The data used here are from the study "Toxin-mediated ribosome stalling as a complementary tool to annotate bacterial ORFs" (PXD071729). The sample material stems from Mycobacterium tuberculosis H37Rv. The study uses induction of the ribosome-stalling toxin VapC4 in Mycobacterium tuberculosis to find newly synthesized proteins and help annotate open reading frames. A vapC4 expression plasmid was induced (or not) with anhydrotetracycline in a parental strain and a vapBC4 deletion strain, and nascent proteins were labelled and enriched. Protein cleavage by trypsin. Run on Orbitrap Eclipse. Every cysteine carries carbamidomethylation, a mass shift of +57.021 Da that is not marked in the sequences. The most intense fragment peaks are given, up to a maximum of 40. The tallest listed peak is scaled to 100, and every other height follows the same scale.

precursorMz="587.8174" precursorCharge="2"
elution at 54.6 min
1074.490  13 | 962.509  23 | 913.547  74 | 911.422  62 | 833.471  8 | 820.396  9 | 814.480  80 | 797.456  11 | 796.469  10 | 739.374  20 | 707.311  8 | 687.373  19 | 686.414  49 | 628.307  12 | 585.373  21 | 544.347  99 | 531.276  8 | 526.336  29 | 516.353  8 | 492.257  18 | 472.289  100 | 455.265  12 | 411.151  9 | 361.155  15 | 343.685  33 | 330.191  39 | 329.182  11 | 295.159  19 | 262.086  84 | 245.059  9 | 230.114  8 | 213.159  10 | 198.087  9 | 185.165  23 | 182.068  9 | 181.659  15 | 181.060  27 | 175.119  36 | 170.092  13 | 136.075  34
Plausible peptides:
1. NM[+15.9949]VQTIPLSR: 0.99
Formula: C49H87N15O16S; Theoretical neutral mass: 1173.6176 Da; Intensity explained: 48%; Backbone bonds with an ion: 6 of 9; Protein match: Uncharacterized oxidoreductase Rv0769 (Rv0769, P9WGQ9); Protein positions: 202-211; Protein's organism: Mycobacterium tuberculosis; Order not fixed by the main ion series: N1-M2, P7-S9
Fragment matches:
m/z 175.119: y1
m/z 198.087: b2-CH4SO
m/z 230.114: internal-QT
m/z 245.059: b2-NH3
m/z 262.086: b2
m/z 329.182: internal-VQT
m/z 361.155: b3
m/z 455.265: y4-NH3
m/z 472.289: y4
m/z 585.373: y5
m/z 686.414: y6
m/z 796.469: y7-H2O
m/z 797.456: y7-NH3
m/z 814.480: y7
m/z 913.547: y8
Likely interfering peptide: GDLRGEPADYPPPGYR, charge 3, m/z 587.28; its peaks: y4 492.257, b6 628.307, b9 911.422, b10 1074.490